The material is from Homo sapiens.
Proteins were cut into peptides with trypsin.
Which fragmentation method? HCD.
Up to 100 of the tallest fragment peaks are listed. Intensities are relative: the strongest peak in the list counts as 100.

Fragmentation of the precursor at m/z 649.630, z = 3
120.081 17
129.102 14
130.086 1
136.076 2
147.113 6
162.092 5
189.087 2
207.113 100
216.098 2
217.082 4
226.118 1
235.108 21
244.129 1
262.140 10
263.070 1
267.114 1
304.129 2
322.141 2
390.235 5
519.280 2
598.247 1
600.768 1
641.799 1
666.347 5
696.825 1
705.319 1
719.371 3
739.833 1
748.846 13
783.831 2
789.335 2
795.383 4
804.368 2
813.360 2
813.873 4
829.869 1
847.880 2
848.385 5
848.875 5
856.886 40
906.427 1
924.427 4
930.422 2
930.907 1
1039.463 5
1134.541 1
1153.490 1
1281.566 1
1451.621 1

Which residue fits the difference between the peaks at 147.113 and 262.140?
Delta = 115.027; match: aspartate (D) (residue mass 115.027).

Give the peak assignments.
F immonium 120.081, y1-H2O 129.102, y1-NH3 130.086, y1 147.113, SE-CO internal 189.087, a2 207.113, SQ internal 216.098, SE internal 217.082, b2 235.108, y2-H2O 244.129, y2 262.140, b3-H2O 304.129, b3 322.141, y3 390.235, y4 519.280, y5 666.347, y11-NH3++ 696.825, y12-H2O++ 739.833, y12++ 748.846, y6 795.383, y13-H2O++ 804.368, y13++ 813.360, y14-H2O++ 847.880, y14-NH3++ 848.385, y14++ 856.886, y7-H2O 906.427, y7 924.427, y15++ 930.422, y8 1039.463

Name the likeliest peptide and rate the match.
SFSESQNKDEEFEKDK, very strong